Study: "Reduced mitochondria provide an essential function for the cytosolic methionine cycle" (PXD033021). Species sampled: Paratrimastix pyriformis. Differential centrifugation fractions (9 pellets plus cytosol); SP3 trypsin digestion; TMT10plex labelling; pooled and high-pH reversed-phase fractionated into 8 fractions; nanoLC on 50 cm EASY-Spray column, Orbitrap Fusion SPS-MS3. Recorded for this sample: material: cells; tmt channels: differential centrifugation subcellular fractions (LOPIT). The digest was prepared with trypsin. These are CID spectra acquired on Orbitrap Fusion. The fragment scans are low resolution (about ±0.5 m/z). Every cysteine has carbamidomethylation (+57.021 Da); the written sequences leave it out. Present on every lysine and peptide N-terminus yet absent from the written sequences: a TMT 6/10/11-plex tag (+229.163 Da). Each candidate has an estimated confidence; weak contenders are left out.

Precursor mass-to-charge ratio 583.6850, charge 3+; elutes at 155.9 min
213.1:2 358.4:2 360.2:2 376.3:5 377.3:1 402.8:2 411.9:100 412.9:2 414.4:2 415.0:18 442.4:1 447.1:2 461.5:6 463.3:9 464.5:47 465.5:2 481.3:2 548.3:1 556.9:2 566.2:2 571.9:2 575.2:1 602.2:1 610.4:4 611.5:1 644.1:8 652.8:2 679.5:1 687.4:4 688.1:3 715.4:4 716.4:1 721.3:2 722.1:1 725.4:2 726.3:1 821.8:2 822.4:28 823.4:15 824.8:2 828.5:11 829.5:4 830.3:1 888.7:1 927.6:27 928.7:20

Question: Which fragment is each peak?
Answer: {"376.3": "y1", "377.3": "y1 isotope", "402.8": "y5-H2O++", "411.9": "y5++", "415.0": "b5++", "461.5": "y6++", "463.3": "y2", "464.5": "b6++", "610.4": "y3", "611.5": "y3 isotope", "644.1": "b9++", "715.4": "b4", "716.4": "b4 isotope", "725.4": "y4", "822.4": "y5", "823.4": "y5 isotope", "828.5": "b5", "829.5": "b5 isotope", "927.6": "b6", "928.7": "b6 isotope"}

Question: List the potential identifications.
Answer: VLCLLVPDFSK
Chance of being right: 99%

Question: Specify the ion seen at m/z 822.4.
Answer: m/z 822.4 is due to y5, that is, the last 5 residues (PDFSK), charge 1+.

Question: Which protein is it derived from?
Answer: DNA polymerase delta small subunit (PAPYR_3995, A0ABQ8UT57), residues 414 to 424.